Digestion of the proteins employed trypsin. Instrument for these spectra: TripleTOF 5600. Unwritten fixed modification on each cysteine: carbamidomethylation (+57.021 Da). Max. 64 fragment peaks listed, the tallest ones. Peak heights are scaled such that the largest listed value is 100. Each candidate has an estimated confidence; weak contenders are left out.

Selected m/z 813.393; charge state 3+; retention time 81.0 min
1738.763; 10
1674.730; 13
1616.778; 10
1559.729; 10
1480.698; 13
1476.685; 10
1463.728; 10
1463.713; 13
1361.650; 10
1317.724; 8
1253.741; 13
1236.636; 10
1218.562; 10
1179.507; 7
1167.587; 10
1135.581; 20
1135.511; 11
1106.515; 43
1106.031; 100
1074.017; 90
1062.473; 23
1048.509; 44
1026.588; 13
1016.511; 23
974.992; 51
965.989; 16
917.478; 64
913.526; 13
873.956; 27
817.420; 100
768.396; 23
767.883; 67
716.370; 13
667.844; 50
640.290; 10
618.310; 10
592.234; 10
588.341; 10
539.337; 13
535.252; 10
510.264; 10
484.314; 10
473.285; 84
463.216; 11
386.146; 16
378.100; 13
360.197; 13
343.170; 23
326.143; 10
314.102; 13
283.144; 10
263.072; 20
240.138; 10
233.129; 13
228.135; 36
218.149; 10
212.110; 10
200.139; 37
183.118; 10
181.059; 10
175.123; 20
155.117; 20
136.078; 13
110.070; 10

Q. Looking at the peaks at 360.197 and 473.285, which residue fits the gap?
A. The match is leucine or isoleucine (L/I): gap 113.088, residue mass 113.084.

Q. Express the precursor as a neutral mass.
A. In daltons, 2437.157, from (m/z − 1.00728) × 3.

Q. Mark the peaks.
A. y3 at 360.197 | y4 at 473.285 | y10^2 at 618.310 | y11^2 at 667.844 | y12 at 1463.728 | y13^2 at 767.883 | y14^2 at 817.420 | y15^2 at 873.956 | y16^2 at 917.478 | y17^2 at 974.992 | y18^2 at 1048.509 | y19^2 at 1106.031 | b2 at 228.135 | y3-NH3 at 343.170 | y17-H2O^2 at 965.989 | y18-CH4SO^2 at 1016.511 | y19-CH4SO^2 at 1074.017 | a2 at 200.139 | int(DM[Oxidation]) at 263.072 | int(DM[Oxidation]D) at 378.100 | Y immonium at 136.078

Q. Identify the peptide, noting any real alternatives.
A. NLDM[Oxidation]DSIVAEVRAQYEDIANR
How sure: confident

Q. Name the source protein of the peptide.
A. Intermediate filament protein ON3-like isoform X1 (LOC109059290, A0A9Q9XSL8), residues 336 to 356; it is shared, with other genes numbering 20.

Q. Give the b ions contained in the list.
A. b2.

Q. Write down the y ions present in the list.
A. y3, y4, y10, y11, y12, y13, y14, y15, y16, y17, y18 and y19.